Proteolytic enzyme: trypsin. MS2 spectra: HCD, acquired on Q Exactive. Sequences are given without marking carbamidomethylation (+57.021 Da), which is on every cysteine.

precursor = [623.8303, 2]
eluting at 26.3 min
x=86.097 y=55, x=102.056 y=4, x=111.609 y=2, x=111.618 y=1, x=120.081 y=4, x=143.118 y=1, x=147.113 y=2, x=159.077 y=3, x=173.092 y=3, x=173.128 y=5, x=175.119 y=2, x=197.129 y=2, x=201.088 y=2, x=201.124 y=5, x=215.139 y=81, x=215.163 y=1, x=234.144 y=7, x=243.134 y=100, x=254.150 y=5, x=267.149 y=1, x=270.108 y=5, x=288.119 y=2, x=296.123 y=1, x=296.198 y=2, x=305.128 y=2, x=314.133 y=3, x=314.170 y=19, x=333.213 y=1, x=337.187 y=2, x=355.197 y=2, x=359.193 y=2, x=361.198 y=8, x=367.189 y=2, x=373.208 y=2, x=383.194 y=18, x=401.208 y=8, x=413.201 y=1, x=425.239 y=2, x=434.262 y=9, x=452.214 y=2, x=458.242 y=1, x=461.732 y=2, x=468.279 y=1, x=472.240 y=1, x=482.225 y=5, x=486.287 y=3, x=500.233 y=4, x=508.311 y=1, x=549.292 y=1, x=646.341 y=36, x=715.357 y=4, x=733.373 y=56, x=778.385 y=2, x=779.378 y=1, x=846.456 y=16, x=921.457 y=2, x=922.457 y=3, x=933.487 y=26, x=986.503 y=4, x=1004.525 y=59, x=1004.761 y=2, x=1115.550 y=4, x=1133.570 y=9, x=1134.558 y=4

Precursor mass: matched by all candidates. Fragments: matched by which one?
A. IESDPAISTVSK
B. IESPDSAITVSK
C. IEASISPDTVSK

Which one? C, IEASISPDTVSK.

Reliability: 99%
Fragment annotation: 243.134 = b2, 215.139 = a2, 1004.525 = y10, 733.373 = y7, 86.097 = L/I immonium, 646.341 = y6, 933.487 = y9, 314.170 = b3, 383.194 = b4-H2O, 846.456 = y8, 434.262 = y4, 1133.570 = y11, 234.144 = y2, 173.128 = SI-CO internal, 270.108 = EAS-H2O internal, 201.124 = SI internal, 715.357 = y7-H2O, 1115.550 = y11-H2O, 102.056 = E immonium, 500.233 = PDTVS internal, 173.092 = EA-CO internal, 159.077 = AS internal, 314.133 = PDT internal, 359.193 = ASIS internal, 201.088 = EA internal, 288.119 = EAS internal, 367.189 = y7++, 147.113 = y1, 413.201 = ISPD internal, 333.213 = y3, 458.242 = y9-H2O++, 549.292 = y5, 296.123 = PDT-H2O internal